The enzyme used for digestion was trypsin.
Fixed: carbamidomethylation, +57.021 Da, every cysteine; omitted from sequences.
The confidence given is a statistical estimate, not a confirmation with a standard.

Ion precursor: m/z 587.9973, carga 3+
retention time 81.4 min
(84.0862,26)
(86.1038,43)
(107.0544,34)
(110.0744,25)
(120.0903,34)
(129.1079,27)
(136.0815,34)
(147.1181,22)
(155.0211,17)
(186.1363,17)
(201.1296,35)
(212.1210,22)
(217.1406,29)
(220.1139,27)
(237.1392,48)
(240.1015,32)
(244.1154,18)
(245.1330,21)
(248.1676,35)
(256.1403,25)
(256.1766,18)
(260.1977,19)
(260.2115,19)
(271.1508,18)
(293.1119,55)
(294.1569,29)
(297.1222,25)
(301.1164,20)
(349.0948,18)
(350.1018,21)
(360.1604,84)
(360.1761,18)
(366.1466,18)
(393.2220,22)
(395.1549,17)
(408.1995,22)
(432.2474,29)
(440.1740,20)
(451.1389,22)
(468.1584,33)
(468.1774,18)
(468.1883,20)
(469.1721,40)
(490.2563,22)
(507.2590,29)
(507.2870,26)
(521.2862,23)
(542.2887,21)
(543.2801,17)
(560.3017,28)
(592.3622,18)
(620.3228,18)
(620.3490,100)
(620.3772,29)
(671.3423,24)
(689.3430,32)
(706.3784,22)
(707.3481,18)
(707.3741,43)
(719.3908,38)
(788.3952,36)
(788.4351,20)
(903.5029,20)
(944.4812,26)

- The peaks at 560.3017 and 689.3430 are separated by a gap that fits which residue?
  gap=129.0413; residue=glutamate (E); residue mass=129.0426

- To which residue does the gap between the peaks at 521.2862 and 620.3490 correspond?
  The distance between the peaks is 99.0628, which fits the residue mass of valine (V), 99.0684.

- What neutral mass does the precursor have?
  Take the m/z, subtract 1.00728, multiply what remains by 3, and you get 1760.970 Da.

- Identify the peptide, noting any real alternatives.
  IHGVNVVVGVVEQGDIK
Assignment confidence: very high

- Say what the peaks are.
  147.1181: y(1); 260.1977: y(2); 294.1569: int HGV; 301.1164: int QGD; 408.1995: int HGVN; 432.2474: y(4); 521.2862: b(5); 542.2887: y(5)-H2O; 543.2801: y(5)-NH3; 560.3017: y(5); 592.3622: a(6); 620.3490: b(6); 671.3423: y(6)-H2O; 689.3430: y(6); 719.3908: y(14)-NH3++; 788.3952: y(7); 944.4812: y(9)

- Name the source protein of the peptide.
  Alanine--tRNA ligase (alaS, A0AAW9KNK5, Helicobacter pylori), residues 744 to 760.

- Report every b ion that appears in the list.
  b5 and b6.